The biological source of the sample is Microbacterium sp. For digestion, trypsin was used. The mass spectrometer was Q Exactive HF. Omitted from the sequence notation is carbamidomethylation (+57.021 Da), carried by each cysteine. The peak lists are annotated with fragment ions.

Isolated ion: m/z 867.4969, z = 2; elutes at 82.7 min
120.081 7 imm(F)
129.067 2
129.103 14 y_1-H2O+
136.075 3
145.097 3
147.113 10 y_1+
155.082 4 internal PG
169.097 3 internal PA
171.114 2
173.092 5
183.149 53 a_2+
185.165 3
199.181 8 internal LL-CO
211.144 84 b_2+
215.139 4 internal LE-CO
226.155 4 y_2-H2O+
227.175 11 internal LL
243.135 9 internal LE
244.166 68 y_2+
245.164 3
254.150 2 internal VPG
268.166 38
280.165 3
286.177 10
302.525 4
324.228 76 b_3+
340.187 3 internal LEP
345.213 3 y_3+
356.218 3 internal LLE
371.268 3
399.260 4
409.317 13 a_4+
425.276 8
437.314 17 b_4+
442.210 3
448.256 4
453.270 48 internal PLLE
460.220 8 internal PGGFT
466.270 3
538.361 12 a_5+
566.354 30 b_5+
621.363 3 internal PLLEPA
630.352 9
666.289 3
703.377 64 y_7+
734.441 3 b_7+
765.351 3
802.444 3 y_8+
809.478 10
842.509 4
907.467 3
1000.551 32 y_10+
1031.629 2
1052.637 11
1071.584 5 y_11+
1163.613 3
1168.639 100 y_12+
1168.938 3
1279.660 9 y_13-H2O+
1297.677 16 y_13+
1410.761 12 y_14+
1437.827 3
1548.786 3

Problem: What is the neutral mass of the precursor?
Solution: The m/z less the proton mass (1.00728), all multiplied by 2, is 1732.979 Da.

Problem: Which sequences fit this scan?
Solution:
* IPLLEPAPTVPGGFTPK - 0.99
Apparently also in the isolation window: ATLLVEDGQHVTVGQPILVGTLDPK (3+), giving b_2+ 173.092, b_3+ 286.177, b_4+ 399.260, y_10+ 1052.637, b_11+ 1163.613, y_14+ 1437.827